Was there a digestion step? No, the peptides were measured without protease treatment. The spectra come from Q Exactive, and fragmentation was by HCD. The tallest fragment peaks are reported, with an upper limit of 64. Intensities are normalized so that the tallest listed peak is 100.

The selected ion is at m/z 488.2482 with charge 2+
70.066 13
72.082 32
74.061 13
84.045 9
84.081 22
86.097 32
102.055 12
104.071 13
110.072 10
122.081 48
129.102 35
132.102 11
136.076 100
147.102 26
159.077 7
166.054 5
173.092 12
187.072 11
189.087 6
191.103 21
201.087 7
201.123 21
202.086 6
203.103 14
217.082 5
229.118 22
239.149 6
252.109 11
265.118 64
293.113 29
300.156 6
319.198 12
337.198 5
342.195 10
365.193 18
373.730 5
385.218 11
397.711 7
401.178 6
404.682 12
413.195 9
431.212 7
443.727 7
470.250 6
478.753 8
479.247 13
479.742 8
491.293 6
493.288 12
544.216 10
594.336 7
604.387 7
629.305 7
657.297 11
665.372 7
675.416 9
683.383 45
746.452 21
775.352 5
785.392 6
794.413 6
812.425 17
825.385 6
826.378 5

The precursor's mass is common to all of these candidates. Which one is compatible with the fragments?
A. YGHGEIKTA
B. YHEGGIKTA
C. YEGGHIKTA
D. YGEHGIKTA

Answer: C

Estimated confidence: 99%
Fragment assignments: 74.061 is imm. T | 84.045 is imm. E-H2O | 84.081 is imm. K-NH3 | 86.097 is imm. L/I | 102.055 is imm. E | 110.072 is imm. H | 136.076 is imm. Y | 159.077 is EG-CO internal | 173.092 is y2-H2O | 187.072 is EG internal | 191.103 is y2 | 252.109 is GGH internal | 265.118 is a2 | 293.113 is b2 | 319.198 is y3 | 342.195 is y7++ | 365.193 is GGHI internal | 397.711 is y8-H2O++ | 443.727 is b8++ | 479.247 is prec-H2O++ | 544.216 is b5 | 629.305 is a6 | 657.297 is b6 | 665.372 is y7-H2O | 683.383 is y7 | 785.392 is b7 | 794.413 is y8-H2O | 812.425 is y8